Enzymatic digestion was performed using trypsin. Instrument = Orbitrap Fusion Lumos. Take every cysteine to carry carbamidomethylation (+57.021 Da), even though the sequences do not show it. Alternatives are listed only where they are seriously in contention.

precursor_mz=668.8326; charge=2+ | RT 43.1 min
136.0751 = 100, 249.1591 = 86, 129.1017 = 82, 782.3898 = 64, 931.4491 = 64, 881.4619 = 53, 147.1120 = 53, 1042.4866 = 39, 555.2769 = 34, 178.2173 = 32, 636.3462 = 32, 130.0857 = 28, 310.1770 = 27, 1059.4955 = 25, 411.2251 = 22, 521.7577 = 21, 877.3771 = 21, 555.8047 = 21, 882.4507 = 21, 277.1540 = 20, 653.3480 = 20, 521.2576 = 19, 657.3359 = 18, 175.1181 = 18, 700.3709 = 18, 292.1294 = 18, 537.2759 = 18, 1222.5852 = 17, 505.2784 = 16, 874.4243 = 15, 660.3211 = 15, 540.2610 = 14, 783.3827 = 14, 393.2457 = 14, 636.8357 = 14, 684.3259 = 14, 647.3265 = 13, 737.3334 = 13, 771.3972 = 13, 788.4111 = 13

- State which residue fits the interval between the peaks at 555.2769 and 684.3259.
  The gap amounts to 129.0490; the matching residue is glutamate (E) at residue mass 129.0426.

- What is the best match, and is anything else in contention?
  [Gln->pyro-Glu]-QDTKVELETYK
Estimated probability: 99%

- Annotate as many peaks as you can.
  y1-H2O+ 129.1017 | y1-NH3+ 130.0857 | imm. Y 136.0751 | y1+ 147.1120 | y2+ 310.1770 | y3+ 411.2251 | y8++ 505.2784 | b5-H2O+ 537.2759 | y4+ 540.2610 | b5+ 555.2769 | y9++ 555.8047 | y5+ 653.3480 | p-NH3++ 660.3211 | b6+ 684.3259 | y6+ 782.3898 | y7+ 881.4619

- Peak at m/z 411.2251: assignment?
  m/z 411.2251 corresponds to y3+, i.e. the last 3 residues (TYK), charge 1+.

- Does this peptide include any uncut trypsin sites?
  Total missed: 1 (after K4).

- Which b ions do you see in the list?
  b5 and b6.

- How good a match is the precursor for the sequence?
  Calc. m/z 668.8352, error -3.9 ppm.